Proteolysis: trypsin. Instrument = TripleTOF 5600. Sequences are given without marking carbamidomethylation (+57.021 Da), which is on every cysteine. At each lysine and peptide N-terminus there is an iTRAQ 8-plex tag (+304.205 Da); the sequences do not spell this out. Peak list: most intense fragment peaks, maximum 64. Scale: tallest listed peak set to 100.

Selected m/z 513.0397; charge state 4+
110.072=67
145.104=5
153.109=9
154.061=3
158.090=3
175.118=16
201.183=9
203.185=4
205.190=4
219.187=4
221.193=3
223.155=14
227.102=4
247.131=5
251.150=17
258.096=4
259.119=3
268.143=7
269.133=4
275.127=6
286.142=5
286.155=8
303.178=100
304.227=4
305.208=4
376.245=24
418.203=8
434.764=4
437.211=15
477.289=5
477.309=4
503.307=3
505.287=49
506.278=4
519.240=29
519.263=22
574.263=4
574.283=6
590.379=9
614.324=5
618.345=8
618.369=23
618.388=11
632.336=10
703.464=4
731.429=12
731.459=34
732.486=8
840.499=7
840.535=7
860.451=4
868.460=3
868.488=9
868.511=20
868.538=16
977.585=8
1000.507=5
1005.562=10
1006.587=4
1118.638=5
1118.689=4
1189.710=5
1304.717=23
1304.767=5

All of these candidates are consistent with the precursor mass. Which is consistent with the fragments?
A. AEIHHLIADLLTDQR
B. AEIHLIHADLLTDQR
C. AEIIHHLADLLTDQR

C fits best. Matched b and y ion counts: 11 for A, 12 for B and 14 for C.

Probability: 0.99
Fragment assignments:
303.178	y2
110.072	imm(H)
505.287	b2
731.459	b4
376.245	b1
618.369	b3
1304.717	b9
868.511	b5
251.150	internal IH
175.118	y1
437.211	internal HLAD
223.155	internal IH-CO
1005.562	b6
632.336	y5
590.379	a3
286.155	y2-NH3
418.203	y3
977.585	a6
477.289	a2
614.324	y5-H2O
1189.710	b8
703.464	a4
860.451	y7
434.764	b5^2+
158.090	y1-NH3